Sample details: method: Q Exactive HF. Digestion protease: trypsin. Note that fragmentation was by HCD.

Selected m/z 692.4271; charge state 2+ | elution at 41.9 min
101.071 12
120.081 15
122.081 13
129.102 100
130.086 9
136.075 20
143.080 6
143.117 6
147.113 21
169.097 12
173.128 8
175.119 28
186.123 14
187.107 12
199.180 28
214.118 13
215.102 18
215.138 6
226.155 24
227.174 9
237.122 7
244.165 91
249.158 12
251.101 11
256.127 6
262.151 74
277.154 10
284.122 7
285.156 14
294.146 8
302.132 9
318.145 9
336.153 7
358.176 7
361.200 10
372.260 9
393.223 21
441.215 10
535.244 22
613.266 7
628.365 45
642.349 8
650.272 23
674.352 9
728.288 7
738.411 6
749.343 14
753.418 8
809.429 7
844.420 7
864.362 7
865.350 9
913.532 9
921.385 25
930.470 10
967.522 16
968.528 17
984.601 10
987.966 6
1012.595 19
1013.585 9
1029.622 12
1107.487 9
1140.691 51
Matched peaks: 147.113 = y1 | 244.165 = y2 | 372.260 = y3 | 361.200 = b3 | 913.532 = b9 | 1012.595 = b10 | 1140.691 = b11 | 129.102 = y1-H2O | 130.086 = y1-NH3 | 226.155 = y2-H2O | 984.601 = a10 | 120.081 = imm(F)
Ranked matches: {"FGRPLLGATVKPK": "good"}
Mods: none
Elemental formula: C65H110N18O15
Error: -0.1 ppm
Neutral mass: 1382.840 Da
Order not shown by the fragments: F1-R3, P4-T9